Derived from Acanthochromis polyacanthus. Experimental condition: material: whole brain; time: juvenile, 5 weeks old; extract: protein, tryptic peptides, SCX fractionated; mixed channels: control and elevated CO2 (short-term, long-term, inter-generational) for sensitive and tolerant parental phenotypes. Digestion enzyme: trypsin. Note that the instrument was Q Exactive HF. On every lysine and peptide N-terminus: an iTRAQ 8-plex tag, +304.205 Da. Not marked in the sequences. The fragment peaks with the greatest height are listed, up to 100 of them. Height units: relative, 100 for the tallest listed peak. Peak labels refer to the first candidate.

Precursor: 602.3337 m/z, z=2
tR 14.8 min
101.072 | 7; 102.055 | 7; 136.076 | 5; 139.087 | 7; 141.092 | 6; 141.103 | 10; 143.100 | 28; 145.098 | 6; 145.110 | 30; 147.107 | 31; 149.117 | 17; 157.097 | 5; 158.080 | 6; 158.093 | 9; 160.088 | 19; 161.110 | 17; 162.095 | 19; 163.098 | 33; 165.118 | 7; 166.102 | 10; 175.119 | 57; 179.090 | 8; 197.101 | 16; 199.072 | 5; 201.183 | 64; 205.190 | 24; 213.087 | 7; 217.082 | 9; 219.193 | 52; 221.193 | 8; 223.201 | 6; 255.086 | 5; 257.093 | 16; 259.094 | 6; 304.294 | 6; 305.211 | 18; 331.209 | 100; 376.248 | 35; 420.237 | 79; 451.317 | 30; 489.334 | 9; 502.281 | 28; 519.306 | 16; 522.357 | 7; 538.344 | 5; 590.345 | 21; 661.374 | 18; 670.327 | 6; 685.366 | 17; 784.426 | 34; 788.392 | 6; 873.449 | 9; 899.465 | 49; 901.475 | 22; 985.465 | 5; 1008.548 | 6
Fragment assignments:
- y1, 175.119
- y3, 331.209
- y7, 685.366
- y8, 784.426
- b1, 420.237
- b2, 519.306
- b3, 590.345
- b4, 661.374
- b6, 873.449
- y1-17, 158.093
- intact tag, 305.211
Putative IDs:
- DVAAPDVGR (confident)
Modified residues: only the fixed ones | Calculated monoisotopic mass: 1202.6562 Da | Mass error: -2.8 ppm | Matched intensity: 35% | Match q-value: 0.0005 | Protein: Flotillin (A0A3Q1G5G1) | Position in protein: 59-67 | Observed mass: 1202.653 Da